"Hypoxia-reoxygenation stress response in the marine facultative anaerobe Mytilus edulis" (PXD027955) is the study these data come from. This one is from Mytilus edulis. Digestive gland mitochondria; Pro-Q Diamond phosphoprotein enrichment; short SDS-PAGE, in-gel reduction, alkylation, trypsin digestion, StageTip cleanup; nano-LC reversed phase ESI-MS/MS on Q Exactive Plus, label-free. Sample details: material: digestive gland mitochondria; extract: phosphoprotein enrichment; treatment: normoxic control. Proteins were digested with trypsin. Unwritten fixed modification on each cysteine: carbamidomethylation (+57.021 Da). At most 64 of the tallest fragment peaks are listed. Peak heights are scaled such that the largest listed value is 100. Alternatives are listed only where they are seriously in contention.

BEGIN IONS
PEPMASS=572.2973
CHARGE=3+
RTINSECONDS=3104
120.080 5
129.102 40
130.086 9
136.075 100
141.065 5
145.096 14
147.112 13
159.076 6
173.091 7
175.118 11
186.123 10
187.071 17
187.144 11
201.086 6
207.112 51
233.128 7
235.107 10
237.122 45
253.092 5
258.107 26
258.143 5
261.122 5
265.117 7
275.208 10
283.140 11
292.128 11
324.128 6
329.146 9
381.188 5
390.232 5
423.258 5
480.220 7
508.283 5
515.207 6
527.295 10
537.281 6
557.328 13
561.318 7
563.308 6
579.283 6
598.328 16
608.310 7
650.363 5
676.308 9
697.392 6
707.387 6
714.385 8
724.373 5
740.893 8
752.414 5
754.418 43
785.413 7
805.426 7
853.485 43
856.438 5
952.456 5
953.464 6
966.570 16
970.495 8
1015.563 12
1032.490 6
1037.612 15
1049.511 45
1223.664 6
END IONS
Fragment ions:
  136.075 Imm-Y
  207.112 a2
  853.485 y8
  754.418 y7
  129.102 y1-H2O
  258.107 int(GEA)
  187.071 int(GE)
  966.570 y9
  598.328 y5
  1037.612 y10
  147.112 y1
  292.128 b3
  527.295 y4
  235.107 b2
  275.208 y2
  329.146 int(AGEA)
  130.086 y1-NH3
  740.893 y15²⁺
  173.091 int(EA-CO)
  159.076 int(GE-CO)
  201.086 int(EA)
  1223.664 y12
  697.392 y6
  324.128 int(AHD)
  390.232 y3
  381.188 int(HDK)
  253.092 int(HD)
Proposed sequence: AYGEAGEAIVGVAHDKK
Chance of being right: 99%
PTMs: none
Chemical formula: C75H119N21O25
Calculated mass: 1713.8686 Da
Precursor error: +0.9 ppm
Backbone bonds with an ion: 13 of 16
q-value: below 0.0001
Organism: Mytilus edulis
Measured neutral mass: 1713.870 Da